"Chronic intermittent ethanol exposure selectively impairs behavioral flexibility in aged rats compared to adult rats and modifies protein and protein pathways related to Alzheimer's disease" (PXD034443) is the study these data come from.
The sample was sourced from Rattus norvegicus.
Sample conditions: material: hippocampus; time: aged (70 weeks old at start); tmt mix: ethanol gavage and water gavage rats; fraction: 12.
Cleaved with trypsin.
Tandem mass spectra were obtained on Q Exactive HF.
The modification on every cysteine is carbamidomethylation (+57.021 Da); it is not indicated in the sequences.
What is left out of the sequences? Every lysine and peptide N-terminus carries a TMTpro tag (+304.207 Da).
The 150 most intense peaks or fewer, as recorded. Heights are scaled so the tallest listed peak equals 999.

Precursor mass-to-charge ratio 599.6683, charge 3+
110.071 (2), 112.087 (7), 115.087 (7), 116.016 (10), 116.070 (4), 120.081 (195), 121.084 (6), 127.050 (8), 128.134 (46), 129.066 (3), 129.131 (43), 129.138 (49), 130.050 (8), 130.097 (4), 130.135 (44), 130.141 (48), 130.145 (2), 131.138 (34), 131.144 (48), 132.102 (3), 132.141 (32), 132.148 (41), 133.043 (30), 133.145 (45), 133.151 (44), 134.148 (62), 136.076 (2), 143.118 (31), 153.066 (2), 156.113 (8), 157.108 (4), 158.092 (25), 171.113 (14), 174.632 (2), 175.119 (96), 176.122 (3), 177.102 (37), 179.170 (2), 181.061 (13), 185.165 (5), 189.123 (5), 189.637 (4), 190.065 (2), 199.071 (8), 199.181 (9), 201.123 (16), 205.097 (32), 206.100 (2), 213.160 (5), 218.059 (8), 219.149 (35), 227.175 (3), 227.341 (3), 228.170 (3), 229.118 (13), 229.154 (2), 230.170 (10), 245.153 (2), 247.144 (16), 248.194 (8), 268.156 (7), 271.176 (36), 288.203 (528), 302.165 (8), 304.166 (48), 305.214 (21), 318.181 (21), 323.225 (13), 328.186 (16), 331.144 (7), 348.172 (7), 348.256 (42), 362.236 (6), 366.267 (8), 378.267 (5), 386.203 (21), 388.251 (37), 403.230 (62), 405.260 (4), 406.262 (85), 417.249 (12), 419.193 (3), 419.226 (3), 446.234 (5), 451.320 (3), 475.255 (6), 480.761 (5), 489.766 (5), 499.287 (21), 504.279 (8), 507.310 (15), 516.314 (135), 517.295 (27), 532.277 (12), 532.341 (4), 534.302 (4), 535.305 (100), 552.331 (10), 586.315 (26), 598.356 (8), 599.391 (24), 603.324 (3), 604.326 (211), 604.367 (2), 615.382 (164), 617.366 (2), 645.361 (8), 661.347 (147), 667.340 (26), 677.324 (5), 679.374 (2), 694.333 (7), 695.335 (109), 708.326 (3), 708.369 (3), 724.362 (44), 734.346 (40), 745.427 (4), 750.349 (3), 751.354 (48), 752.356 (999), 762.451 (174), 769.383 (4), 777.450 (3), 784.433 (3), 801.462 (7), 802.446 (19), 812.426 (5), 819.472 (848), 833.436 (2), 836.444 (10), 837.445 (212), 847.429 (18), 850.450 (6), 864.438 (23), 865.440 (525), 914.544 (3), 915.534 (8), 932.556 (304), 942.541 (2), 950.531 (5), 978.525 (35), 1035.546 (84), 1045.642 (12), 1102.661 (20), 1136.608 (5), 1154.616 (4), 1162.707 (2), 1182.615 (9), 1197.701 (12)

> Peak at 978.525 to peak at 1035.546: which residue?
The gap is 57.021, which matches glycine (G), residue mass 57.021.

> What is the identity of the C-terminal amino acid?
Residue: arginine (R).

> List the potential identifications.
TECGLLGFVLDLR (high, 99%)

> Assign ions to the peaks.
175.119  y1
288.203  y2
403.230  y3
516.314  y4
615.382  y5
762.451  y6
819.472  y7
932.556  y8
1045.642  y9
1102.661  y10
406.262  b1
535.305  b2
695.335  b3
752.356  b4
865.440  b5
978.525  b6
1035.546  b7
1182.615  b8
157.108  y1-H2O
158.092  y1-NH3
271.176  y2-NH3
386.203  y3-NH3
499.287  y4-NH3
745.427  y6-NH3
801.462  y7-H2O
802.446  y7-NH3
914.544  y8-H2O
915.534  y8-NH3
517.295  b2-H2O
677.324  b3-H2O
734.346  b4-H2O
847.429  b5-H2O
378.267  a1
507.310  a2
667.340  a3
724.362  a4
837.445  a5
950.531  a6
1154.616  a8
143.118  internal GL-CO
171.113  internal GL
177.102  internal GF-CO
185.165  internal VL-CO
190.065  internal CG-CO
199.181  internal LL-CO
201.123  internal LD-CO
205.097  internal GF
213.160  internal VL
218.059  internal CG
219.149  internal FV-CO
227.175  internal LL
229.118  internal LD
247.144  internal FV
304.166  internal GFV
318.181  internal LGF
328.186  internal VLD
331.144  internal CGL
417.249  internal LGFV
475.255  internal FVLD
112.087  R-NH3 immonium
120.081  F immonium
133.043  C(cam) immonium
305.214  tag ion
128.134  reporter
129.131  reporter
129.138  reporter
130.135  reporter
130.141  reporter
130.145  reporter
131.138  reporter
131.144  reporter
132.141  reporter
132.148  reporter
133.145  reporter
133.151  reporter
134.148  reporter
121.084  F immonium 13C
176.122  y1 13C
206.100  internal GF 13C

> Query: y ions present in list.
y1, y2, y3, y4, y5, y6, y7, y8, y9 and y10.

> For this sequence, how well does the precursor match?
m/z calculated: 599.6682. Resulting error: +0.2 ppm.

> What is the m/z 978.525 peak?
What appears at m/z 978.525 is b6, namely the first 6 residues (TECGLL), charge 1+.